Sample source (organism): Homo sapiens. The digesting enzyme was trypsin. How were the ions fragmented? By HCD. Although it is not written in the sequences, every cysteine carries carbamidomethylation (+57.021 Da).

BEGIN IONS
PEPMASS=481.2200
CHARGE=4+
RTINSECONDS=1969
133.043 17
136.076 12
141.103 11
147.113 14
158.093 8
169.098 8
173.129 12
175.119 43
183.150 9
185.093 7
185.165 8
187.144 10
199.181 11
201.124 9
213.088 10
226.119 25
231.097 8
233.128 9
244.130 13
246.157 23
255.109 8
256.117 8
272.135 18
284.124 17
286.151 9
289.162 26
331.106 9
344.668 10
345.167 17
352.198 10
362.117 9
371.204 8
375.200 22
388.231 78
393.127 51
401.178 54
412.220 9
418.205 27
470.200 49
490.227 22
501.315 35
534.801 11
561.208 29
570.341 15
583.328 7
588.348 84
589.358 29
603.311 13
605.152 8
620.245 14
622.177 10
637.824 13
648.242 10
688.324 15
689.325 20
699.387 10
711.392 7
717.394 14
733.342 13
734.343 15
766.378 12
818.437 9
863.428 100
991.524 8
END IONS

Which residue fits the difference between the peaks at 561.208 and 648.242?
A residue mass of 87.032, that of serine (S), matches the observed gap of 87.034.

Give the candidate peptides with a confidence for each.
- REDCSPADKPYIDEAR	90%

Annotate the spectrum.
863.43 y7 | 401.18 b3 | 175.12 y1 | 561.21 b4 | 246.16 y2 | 375.20 y3 | 490.23 y4 | 284.12 PAD internal | 133.04 immonium C(cam) | 620.25 a5 | 637.82 y11 2+ | 603.31 y5 | 136.08 immonium Y | 766.38 y6 | 648.24 b5 | 412.22 PADK internal | 286.15 b2 | 991.52 y8 | 158.09 y1-NH3

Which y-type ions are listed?
y1, y2, y3, y4, y5, y6, y7, y8 and y11.